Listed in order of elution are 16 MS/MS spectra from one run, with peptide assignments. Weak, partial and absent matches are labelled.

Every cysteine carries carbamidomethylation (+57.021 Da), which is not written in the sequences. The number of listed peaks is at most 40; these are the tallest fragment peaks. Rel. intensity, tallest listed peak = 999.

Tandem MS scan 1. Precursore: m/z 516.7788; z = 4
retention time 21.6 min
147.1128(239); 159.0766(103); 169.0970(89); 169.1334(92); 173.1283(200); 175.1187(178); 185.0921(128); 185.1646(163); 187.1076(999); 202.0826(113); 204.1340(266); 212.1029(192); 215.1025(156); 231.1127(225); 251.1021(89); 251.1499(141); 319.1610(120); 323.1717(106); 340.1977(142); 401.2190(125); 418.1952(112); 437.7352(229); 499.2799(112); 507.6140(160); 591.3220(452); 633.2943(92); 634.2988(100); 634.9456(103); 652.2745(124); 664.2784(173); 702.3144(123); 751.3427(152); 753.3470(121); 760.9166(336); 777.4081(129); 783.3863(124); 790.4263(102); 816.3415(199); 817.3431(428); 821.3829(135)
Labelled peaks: {"y11²⁺": 591.3220, "y14²⁺": 760.9166, "y1": 175.1187, "y14³⁺": 507.6140, "y7²⁺": 401.2190, "y9²⁺": 499.2799, "b2": 159.0766}
Top candidate: ASLNSAPNKPSPVPTNTGRR, probable
Modified residues: none; Calculated mass: 2063.0872 Da; Error: -0.5 ppm; Backbone bonds with an ion: 6 of 19; From protein: Oxysterol-binding protein (LOC115575913, A0A671TXE6); Residues: 528-547

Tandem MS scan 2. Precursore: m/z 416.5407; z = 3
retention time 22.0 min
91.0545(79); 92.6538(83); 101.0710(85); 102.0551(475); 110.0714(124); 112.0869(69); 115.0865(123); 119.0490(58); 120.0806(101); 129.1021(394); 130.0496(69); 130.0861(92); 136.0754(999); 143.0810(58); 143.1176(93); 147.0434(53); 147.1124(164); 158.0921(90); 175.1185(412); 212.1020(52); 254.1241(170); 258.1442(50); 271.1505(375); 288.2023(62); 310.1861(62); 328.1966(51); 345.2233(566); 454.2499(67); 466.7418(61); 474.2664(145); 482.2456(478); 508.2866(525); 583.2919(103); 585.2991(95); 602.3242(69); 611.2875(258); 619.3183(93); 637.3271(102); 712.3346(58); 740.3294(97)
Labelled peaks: {"imm Y": 136.0754, "y3": 345.2233, "y4": 508.2866, "b4": 482.2456, "imm E": 102.0551, "y1": 175.1185, "b2": 271.1505, "b5": 611.2875, "b2-NH3": 254.1241, "a5": 583.2919, "y5": 637.3271, "b6": 740.3294, "y5-H2O": 619.3183, "y1-NH3": 158.0921, "imm R-NH3": 112.0869, "a4": 454.2499, "y2": 288.2023, "a6": 712.3346, "int PN": 212.1020, "y3-NH3": 328.1966}
Top candidate: NRPNEEYGLR, secure
Modified residues: none; Calculated mass: 1246.6054 Da; Error: -4.1 ppm; Backbone bonds with an ion: 7 of 9; From protein: Tight junction protein 2a (zona occludens 2) (TJP2, A0A671XIC6); Residues: 432-441

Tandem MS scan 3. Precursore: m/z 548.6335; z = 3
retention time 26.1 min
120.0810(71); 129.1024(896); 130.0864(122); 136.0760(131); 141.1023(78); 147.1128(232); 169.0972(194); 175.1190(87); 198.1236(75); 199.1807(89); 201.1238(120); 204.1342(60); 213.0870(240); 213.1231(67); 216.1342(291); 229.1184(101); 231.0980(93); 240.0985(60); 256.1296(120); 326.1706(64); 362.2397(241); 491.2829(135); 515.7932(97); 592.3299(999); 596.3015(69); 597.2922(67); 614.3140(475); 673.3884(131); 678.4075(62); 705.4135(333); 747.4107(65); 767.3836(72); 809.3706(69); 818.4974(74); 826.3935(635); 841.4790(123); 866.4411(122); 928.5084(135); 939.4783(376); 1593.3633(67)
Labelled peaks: {"y5": 592.3299, "y1-H2O": 129.1024, "b7": 826.3935, "b5": 614.3140, "b8": 939.4783, "y6": 705.4135, "int SK": 216.1342, "y3": 362.2397, "int DP": 213.0870, "y1": 147.1128, "y4": 491.2829, "y1-NH3": 130.0864, "int DL-CO": 201.1238, "int DL": 229.1184, "y9²⁺": 515.7932, "int TE": 231.0980, "int SK-H2O": 198.1236, "y7": 818.4974, "b7-NH3": 809.3706, "b5-H2O": 596.3015, "b5-NH3": 597.2922, "int PDL": 326.1706}
Top candidate: KIEQDPDLITESKK, secure
Modified residues: none; Calculated mass: 1642.8778 Da; Error: +0.5 ppm; Backbone bonds with an ion: 7 of 13; From protein: Envoplakin a (evpla, A0A671YGU6); Residues: 1114-1127

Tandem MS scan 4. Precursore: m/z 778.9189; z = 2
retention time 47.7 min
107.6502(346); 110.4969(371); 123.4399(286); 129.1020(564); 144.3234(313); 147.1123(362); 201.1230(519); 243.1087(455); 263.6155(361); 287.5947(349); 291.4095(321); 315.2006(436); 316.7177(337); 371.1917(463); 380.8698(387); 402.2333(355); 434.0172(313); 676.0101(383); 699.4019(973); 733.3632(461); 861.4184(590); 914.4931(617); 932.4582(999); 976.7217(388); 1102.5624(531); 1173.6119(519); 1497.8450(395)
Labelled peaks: {"y7": 699.4019, "y9": 914.4931, "y1-H2O": 129.1020, "b2": 201.1230, "y3": 315.2006, "y1": 147.1123, "y4": 402.2333}
Top candidate: LSLSNQSQPLSSPAK, probable
Modified residues: none; Calculated mass: 1555.8206 Da; Error: +1.7 ppm; Backbone bonds with an ion: 6 of 14; From protein: Protein CASP (cux1b, A0A671VK36); Residues: 268-282

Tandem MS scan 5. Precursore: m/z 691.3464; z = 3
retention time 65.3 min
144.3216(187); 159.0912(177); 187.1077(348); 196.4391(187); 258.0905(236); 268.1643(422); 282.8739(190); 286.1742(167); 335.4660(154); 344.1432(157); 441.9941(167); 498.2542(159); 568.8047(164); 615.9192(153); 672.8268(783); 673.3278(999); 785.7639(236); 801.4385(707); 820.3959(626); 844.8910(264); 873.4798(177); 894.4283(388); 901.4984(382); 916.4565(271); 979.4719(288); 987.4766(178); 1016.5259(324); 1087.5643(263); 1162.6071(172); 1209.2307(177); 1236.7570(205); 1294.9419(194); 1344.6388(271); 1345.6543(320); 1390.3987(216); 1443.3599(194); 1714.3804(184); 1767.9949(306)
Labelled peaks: {"y11²⁺ M+1": 673.3278, "y11²⁺": 672.8268, "y6": 801.4385, "b3-H2O": 268.1643, "b2": 187.1077, "y8": 1016.5259, "y11": 1344.6388, "y9": 1087.5643, "b3": 286.1742, "int DID": 344.1432}
Top candidate: VSVVDIDPCASQPCQLRK, probable
Modified residues: only the fixed ones; Calculated mass: 2071.0190 Da; Error: -0.8 ppm; Backbone bonds with an ion: 6 of 17; From protein: NPC intracellular cholesterol transporter 2 (NPC2, A0A671U8U5); Residues: 54-71

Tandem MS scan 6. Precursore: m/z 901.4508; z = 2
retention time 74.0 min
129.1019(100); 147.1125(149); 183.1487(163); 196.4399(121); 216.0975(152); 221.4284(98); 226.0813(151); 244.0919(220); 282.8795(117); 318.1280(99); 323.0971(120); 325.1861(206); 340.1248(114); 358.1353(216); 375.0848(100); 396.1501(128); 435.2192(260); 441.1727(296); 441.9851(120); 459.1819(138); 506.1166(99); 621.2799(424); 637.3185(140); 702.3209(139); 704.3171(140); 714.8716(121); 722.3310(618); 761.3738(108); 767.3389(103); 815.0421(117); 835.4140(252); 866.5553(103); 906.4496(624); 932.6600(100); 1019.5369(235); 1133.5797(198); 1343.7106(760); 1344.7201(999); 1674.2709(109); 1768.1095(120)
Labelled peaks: {"y14 M+1": 1344.7201, "y14": 1343.7106, "y10": 906.4496, "y8": 722.3310, "y7": 621.2799, "b4-H2O": 441.1727, "y5": 435.2192, "y9": 835.4140, "y11": 1019.5369, "b2": 244.0919, "b3": 358.1353, "int PLN": 325.1861, "y12": 1133.5797, "a2": 216.0975, "b2-H2O": 226.0813, "y1": 147.1125, "y8-H2O": 704.3171, "b4": 459.1819, "b3-H2O": 340.1248, "y1-H2O": 129.1019}
Top candidate: ENNTPLNIAITGESGSGK, secure
Modified residues: none; Calculated mass: 1800.8854 Da; Error: +0.9 ppm; Backbone bonds with an ion: 11 of 17; From protein: Interferon-inducible GTPase 5-like (LOC115585833, A0A671U4T4); Residues: 36-53

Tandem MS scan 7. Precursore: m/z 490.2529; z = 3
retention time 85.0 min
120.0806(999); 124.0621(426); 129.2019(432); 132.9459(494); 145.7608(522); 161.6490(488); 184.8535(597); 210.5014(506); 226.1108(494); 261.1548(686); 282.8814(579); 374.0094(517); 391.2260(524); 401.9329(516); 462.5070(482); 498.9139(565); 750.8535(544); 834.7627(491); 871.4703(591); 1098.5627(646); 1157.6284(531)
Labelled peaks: {"imm F": 120.0806, "y2": 261.1548}
Top candidate: LGFTQDAQSLFNK, uncertain

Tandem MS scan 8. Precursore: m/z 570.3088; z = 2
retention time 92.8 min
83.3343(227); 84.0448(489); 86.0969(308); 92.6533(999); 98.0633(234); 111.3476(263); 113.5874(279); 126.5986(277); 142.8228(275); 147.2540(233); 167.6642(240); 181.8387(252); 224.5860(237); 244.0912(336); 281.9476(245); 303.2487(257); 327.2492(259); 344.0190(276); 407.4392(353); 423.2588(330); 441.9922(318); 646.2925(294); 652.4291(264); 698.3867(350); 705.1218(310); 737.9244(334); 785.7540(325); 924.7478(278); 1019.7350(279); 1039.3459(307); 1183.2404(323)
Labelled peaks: {"imm E-H2O": 84.0448, "y5": 698.3867, "b2": 244.0912, "y3": 423.2588, "imm L/I": 86.0969}
Top candidate: ENVVFQYLK, probable
Modified residues: none; Calculated mass: 1138.6023 Da; Error: +0.7 ppm; Backbone bonds with an ion: 3 of 8; From protein: NHL repeat-containing protein 2 (NHLRC2, A0A671X1Z6); Residues: 31-39

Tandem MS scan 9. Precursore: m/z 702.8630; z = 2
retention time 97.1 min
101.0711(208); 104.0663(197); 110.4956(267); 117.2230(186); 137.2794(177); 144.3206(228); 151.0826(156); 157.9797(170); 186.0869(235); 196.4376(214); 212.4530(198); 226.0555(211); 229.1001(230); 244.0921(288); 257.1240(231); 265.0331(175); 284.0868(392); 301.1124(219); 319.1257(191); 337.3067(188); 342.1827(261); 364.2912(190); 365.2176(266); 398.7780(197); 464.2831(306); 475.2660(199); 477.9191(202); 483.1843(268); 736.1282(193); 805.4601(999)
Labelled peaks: {"y7": 805.4601, "y4": 464.2831, "b5-H2O": 483.1843, "y3": 365.2176, "int PMI": 342.1827, "int AGQ": 257.1240, "int GQD": 301.1124, "imm Q": 101.0711}
Top candidate: EAGQDVPMIVFAK, probable
Modified residues: none; Calculated mass: 1403.7119 Da; Error: -0.3 ppm; Backbone bonds with an ion: 3 of 12; From protein: Uroporphyrinogen decarboxylase (UROD, A0A671WWX7); Residues: 265-277

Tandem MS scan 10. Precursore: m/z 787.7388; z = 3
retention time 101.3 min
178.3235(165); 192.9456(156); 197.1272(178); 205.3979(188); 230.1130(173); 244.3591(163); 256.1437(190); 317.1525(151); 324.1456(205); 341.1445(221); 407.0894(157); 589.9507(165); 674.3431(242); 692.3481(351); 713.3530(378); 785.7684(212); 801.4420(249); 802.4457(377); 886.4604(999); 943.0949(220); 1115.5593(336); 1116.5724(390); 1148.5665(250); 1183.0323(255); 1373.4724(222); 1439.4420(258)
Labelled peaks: {"y8": 886.4604, "y10 M+1": 1116.5724, "b6": 692.3481, "y10": 1115.5593, "b12²⁺": 674.3431, "int QPD": 341.1445, "b2": 324.1456}
Top candidate: WHTGPLPWTAVTQPDQVATQK, probable
Modified residues: none; Calculated mass: 2360.1913 Da; Error: +1.4 ppm; Backbone bonds with an ion: 5 of 20; From protein: VRK serine/threonine kinase 3 (vrk3, A0A671YKY3); Residues: 469-489

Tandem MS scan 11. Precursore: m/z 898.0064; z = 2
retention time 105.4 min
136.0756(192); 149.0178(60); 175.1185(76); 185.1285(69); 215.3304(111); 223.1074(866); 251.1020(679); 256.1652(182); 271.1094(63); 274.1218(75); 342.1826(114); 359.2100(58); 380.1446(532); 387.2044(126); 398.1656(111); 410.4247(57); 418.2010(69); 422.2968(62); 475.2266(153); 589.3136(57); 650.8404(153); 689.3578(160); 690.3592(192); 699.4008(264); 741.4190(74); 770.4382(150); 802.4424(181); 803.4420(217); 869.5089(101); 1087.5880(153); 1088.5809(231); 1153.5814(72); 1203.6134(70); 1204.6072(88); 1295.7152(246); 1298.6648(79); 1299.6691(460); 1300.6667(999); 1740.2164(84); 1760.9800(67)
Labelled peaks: {"y7": 699.4008, "y13": 1295.7152, "b3": 256.1652, "y8": 770.4382, "b4": 387.2044, "y9": 869.5089, "b2": 185.1285, "a4": 359.2100}
Top candidate: LAAMLPETVVAPSAPSLK, probable
Modified residues: none; Calculated mass: 1793.9961 Da; Error: +1.2 ppm; Backbone bonds with an ion: 7 of 17; From protein: Cleavage stimulation factor subunit 3 (CSTF3, A0A671VH62); Residues: 565-582

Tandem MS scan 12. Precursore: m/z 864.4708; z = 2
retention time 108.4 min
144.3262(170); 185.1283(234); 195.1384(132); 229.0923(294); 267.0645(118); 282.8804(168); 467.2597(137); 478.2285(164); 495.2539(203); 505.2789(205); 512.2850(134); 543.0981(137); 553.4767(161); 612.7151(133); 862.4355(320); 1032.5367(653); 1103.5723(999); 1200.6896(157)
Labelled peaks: {"y10": 1103.5723, "y9": 1032.5367, "y7": 862.4355, "int NN": 229.0923, "b2": 185.1283, "y4": 505.2789, "b5-NH3": 495.2539, "b5": 512.2850}
Top candidate: LAVNNIAGIEEVNMIK, probable
Modified residues: none; Calculated mass: 1726.9288 Da; Error: -1.0 ppm; Backbone bonds with an ion: 6 of 15

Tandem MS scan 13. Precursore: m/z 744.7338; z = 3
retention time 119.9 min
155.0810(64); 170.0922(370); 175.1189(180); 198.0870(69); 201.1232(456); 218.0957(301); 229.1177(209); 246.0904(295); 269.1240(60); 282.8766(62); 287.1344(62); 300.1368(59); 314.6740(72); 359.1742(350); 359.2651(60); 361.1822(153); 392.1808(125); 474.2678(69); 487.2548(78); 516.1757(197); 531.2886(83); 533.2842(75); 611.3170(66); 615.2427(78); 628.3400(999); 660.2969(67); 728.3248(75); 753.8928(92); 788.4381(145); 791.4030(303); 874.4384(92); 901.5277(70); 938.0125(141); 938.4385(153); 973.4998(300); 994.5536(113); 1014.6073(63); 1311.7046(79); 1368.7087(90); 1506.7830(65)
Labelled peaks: {"b3": 359.1742, "a2": 218.0957, "y8": 973.4998, "b2": 246.0904, "int PCEE": 516.1757, "y12": 1368.7087, "y11": 1311.7046, "int PCEEV": 615.2427, "y8²⁺": 487.2548, "int PCEEVL": 728.3248, "b6-NH3": 611.3170, "int GP": 155.0810, "y3": 359.2651}
Top candidate: NMLLVGVHGPQIPCEEVLVK, probable
Modified residues: only the fixed ones; Calculated mass: 2231.1806 Da; Error: -0.5 ppm; Backbone bonds with an ion: 6 of 19; From protein: Filamin B (FLNB, A0A671XTP3); Residues: 2563-2582
Probable second peptide in the scan: DLYANTVLSGGTTM[+15.9949]YPGIADR, 3+, precursor 744.36. Ions: y1 175.1189, b2 229.1177, y3 361.1822, b3 392.1808, y4 474.2678, y5 531.2886, y6 628.3400, y7 791.4030, y8 938.4385

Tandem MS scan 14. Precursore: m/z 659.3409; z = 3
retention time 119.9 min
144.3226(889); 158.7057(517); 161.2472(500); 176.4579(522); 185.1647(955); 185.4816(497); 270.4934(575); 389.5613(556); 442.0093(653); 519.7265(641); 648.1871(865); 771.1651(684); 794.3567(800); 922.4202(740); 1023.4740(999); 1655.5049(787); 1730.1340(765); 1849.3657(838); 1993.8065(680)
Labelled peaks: {"y8": 1023.4740, "y6": 794.3567, "y7": 922.4202}
Top candidate: LAQTLANQLTQMMQTQR, uncertain

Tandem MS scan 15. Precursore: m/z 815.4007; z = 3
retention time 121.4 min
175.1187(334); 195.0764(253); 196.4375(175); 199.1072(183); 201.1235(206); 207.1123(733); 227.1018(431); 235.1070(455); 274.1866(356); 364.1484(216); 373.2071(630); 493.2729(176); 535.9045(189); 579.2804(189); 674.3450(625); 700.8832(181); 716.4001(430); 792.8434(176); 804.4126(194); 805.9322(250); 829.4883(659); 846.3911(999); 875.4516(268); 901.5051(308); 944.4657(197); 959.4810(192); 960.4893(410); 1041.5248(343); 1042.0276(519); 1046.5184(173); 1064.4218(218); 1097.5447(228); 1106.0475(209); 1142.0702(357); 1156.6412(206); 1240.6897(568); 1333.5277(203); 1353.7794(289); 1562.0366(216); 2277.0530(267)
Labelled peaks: {"y8": 846.3911, "a2": 207.1123, "y6": 674.3450, "b2": 235.1070, "y2": 274.1866, "y1": 175.1187, "b3": 364.1484, "y9": 959.4810, "y11-NH3²⁺": 579.2804, "y10": 1046.5184}
Top candidate: YAEYFLRPMVQSLGDSSPEVR, probable
Modified residues: none; Calculated mass: 2443.1842 Da; Error: -1.6 ppm; Backbone bonds with an ion: 8 of 20; From protein: Karyopherin (importin) beta 3 (IPO5, A0A671UIE3); Residues: 904-924

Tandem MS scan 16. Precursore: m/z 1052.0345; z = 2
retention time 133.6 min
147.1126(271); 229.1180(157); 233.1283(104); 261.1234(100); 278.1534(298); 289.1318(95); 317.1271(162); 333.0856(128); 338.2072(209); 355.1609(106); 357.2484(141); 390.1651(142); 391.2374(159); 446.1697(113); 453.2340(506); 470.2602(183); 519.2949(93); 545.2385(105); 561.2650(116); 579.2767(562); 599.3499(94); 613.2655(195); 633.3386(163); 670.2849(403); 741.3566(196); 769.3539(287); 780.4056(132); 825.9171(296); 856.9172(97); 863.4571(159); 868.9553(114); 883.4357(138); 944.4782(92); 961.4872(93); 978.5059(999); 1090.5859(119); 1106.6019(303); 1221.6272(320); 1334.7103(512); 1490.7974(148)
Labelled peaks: {"y8": 978.5059, "y11": 1334.7103, "b4": 453.2340, "b6": 670.2849, "y10": 1221.6272, "y9": 1106.6019, "y2": 278.1534, "y14²⁺": 825.9171, "b7": 769.3539, "y1": 147.1126, "b3": 338.2072, "a7": 741.3566, "b5": 613.2655, "y5": 633.3386, "int CGV": 317.1271, "y3": 391.2374, "int LD": 229.1180, "y13": 1490.7974, "y15²⁺": 883.4357, "y6": 780.4056, "int DCG": 333.0856, "int LDCG": 446.1697, "y2-NH3": 261.1234, "b15²⁺": 856.9172, "y4": 519.2949, "y8-NH3": 961.4872}
Top candidate: [-17.0265]-QLLDCGVLDKPTFNQLMK, secure
Modified residues: cyclisation to pyroglutamate on the N-terminus; Calculated mass: 2102.0540 Da; Error: +0.2 ppm; Backbone bonds with an ion: 14 of 17; From protein: Desmoplakin b (LOC115591463, A0A671W225)

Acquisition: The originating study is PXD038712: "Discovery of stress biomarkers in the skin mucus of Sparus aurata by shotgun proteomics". Origin (species): Sparus aurata. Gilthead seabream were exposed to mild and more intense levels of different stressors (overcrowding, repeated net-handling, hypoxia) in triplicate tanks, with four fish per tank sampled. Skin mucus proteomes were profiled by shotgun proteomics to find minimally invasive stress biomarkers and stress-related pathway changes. Skin mucus diluted, solubilised with DTT/EDTA buffer, cleaned up with a 2D clean-up kit, SP3 preparation, trypsin/LysC digestion; nanoLC C18 (50 cm) on Q Exactive, positive DDA top-10 HCD. Experimental condition: material: skin mucus; treatment: hypoxia. Proteolytic enzyme: trypsin. The instrument was Q Exactive.